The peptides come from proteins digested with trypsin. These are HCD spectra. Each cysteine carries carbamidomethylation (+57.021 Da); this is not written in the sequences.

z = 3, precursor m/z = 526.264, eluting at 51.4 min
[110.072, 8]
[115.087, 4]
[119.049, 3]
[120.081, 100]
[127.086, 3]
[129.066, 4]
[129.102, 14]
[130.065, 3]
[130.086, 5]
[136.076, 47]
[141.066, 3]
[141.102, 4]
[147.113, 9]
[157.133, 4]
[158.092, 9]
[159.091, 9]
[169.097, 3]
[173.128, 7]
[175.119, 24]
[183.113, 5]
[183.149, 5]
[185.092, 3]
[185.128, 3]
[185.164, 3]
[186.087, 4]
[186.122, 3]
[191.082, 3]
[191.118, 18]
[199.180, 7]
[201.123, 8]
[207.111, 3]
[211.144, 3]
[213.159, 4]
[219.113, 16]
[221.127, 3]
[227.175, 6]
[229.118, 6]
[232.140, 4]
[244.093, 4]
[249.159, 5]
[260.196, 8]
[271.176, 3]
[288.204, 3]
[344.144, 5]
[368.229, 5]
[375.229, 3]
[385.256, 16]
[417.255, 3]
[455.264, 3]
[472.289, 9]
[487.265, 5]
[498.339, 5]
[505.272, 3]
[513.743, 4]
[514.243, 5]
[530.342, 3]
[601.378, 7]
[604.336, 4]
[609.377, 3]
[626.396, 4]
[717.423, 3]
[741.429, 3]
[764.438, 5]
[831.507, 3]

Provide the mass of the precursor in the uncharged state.
Neutral mass = 3 × (m/z − 1.00728) = 1575.770 Da.

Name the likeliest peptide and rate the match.
AGGECLTFDQLPLR, very high, 99%

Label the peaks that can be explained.
| m/z | ion |
|---|---|
| 120.081 | imm. F |
| 129.066 | b2 |
| 158.092 | a3 |
| 175.119 | y1 |
| 186.087 | b3 |
| 244.093 | GGE internal |
| 271.176 | y2-17 |
| 288.204 | y2 |
| 368.229 | y3-17 |
| 385.256 | y3 |
| 498.339 | y4 |
| 609.377 | y5-17 |
| 626.396 | y5 |
| 741.429 | y6 |

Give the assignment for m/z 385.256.
That peak, m/z 385.256, is y3: the last 3 residues (PLR), charge 1+.

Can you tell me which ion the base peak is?
Ion: imm. F. m/z: 120.081. Corresponds to the immonium ion of phenylalanine.